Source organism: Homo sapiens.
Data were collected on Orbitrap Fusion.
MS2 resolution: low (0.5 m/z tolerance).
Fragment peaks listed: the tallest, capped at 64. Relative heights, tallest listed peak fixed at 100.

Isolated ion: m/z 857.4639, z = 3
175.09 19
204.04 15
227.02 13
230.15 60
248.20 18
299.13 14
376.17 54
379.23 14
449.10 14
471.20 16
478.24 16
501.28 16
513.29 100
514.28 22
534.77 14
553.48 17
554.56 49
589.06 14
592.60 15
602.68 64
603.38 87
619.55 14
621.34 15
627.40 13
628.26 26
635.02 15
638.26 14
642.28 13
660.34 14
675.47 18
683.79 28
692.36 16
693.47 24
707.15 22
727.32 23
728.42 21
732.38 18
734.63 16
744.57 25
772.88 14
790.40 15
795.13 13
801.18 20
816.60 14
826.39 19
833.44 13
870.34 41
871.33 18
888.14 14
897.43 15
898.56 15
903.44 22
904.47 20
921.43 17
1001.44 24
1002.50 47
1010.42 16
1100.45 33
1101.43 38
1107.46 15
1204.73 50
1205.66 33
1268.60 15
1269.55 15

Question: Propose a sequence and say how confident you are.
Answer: [+229.1629]-S[+79.9663]QLSYLVHEPPLAVVDHK[+229.1629] (99%)

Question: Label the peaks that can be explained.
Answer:
376.17,y1+
513.29,y2+
628.26,y3+
727.32,y4+
826.39,y5+
897.43,y6+
1010.42,y7+
1107.46,y8+
554.56,y8++
1204.73,y9+
602.68,y9++
638.26,b3+
1001.44,b6+
1100.45,b7+
707.15,b4-H2O+
790.40,b5-H3PO4+
870.34,b5-H2O+
903.44,b6-H3PO4+
1002.50,b7-H3PO4+
1268.60,b9-H3PO4+
635.02,b9-H3PO4++
683.79,b9++ or b10-H3PO4++
514.28,y2+ isotope
1205.66,y9+ isotope
1269.55,b9-H3PO4+ isotope